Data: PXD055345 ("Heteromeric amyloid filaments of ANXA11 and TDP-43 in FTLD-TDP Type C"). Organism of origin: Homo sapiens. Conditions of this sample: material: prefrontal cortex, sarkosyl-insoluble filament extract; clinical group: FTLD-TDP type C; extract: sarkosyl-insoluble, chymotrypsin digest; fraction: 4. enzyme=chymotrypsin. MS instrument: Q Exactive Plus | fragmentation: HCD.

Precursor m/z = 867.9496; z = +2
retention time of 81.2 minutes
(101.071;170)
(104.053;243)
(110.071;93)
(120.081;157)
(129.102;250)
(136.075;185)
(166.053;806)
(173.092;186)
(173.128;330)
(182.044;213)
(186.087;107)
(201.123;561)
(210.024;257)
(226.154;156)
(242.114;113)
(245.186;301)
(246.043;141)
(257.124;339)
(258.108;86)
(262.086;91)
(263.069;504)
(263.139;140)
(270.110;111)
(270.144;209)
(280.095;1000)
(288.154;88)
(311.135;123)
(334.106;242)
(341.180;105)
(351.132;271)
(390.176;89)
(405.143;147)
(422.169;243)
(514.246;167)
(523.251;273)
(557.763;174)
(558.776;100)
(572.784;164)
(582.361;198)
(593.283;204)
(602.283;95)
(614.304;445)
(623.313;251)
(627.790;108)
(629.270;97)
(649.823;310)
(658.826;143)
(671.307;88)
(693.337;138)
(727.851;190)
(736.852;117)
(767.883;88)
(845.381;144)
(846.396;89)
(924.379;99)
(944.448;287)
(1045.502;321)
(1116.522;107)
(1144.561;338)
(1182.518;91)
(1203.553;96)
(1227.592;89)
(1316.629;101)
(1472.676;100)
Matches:
* ISPKGVSC[+57.0215]SEVTASSLI, 0.90
Chemical formula: C73H127N19O27S
Monoisotopic mass: 1733.8870 Da
Precursor error: -1.3 ppm
Share of listed intensity explained: 35%
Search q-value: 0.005
Taxon: Homo sapiens
Measured neutral mass: 1733.885 Da
Interpreted peaks:
* 245.186 = y2
* 767.883 = y15^2
* 201.123 = b2
* 582.361 = b6
* 1045.502 = b10
* 523.251 = b10^2
* 1144.561 = b11
* 572.784 = b11^2
* 623.313 = b12^2
* 1316.629 = b13
* 658.826 = b13^2
* 514.246 = b10-18^2
* 1227.592 = b12-18
* 614.304 = b12-18^2
* 649.823 = b13-18^2
* 693.337 = b14-18^2
* 736.852 = b15-18^2
* 173.128 = a2
* 270.144 = SSL-18 internal
* 288.154 = SSL internal